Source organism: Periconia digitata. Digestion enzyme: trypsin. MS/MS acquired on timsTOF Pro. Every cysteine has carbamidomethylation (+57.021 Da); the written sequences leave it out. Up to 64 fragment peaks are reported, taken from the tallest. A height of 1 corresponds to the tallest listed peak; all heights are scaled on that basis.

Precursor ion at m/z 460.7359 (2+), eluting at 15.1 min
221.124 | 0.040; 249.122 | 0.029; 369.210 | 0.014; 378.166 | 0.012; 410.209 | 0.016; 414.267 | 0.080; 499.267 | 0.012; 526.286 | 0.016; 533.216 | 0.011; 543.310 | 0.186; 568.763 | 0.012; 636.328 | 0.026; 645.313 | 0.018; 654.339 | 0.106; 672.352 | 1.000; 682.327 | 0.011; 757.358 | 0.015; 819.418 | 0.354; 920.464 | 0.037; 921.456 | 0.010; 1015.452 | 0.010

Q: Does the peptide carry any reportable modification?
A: No, there is none to report.

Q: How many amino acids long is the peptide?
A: Its length is 8 residues.

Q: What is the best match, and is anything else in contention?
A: TFEEGPIK 99%

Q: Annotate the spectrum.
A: y4 = 414.267; y5 = 543.310; y6 = 672.352; y7 = 819.418; y7++ = 410.209; b2 = 249.122; b3 = 378.166; y5-NH3 = 526.286; y6-H2O = 654.339; a2 = 221.124; precursor = 920.464

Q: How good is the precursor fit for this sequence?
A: Referenced to the computed m/z of 460.7398, the error is -8.5 ppm.